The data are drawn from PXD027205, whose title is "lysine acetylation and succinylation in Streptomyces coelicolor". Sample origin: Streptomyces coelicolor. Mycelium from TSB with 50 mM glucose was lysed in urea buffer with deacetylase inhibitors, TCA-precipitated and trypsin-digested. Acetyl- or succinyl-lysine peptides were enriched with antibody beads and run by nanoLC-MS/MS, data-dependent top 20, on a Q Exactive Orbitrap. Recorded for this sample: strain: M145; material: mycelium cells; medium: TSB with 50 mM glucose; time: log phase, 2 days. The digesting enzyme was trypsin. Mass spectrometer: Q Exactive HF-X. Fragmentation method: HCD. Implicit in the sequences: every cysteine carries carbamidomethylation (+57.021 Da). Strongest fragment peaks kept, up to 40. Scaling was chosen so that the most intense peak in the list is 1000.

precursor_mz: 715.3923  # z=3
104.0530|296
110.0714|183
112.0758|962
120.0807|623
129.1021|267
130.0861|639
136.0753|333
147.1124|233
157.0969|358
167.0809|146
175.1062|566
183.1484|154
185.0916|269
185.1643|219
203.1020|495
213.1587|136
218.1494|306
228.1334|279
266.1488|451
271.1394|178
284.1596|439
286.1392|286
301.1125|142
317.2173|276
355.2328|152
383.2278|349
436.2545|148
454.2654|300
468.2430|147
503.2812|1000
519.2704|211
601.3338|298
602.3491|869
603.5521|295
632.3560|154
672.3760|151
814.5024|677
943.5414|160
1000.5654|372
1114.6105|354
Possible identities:
  TTPSVVAFAK(fo)NGEVLVGEVAK	probable
Modifications: formylation on K10; Chemical formula: C96H158N24O31; Share of listed intensity explained: 77%; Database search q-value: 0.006; Order not shown by the fragments: P3-K10, V14-L15, G17-E18
Annotation: 120.0807 imm F, 129.1021 y1-H2O, 130.0861 y1-NH3, 147.1124 y1, 157.0969 internal-VG, 175.1062 a2, 185.0916 b2-H2O, 185.1643 internal-VL-CO, 203.1020 b2, 213.1587 internal-VL, 218.1494 y2, 228.1334 internal-AK(fo), 266.1488 internal-PSV-H2O, 271.1394 internal-K(fo)N, 284.1596 internal-PSV, 286.1392 internal-TPS, 301.1125 internal-NGE, 317.2173 y3, 383.2278 internal-PSVV, 454.2654 internal-PSVVA, 468.2430 b5-H2O, 503.2812 y5, 601.3338 internal-PSVVAF, 602.3491 y6, 814.5024 y8, 943.5414 y9, 1000.5654 y10, 1114.6105 y11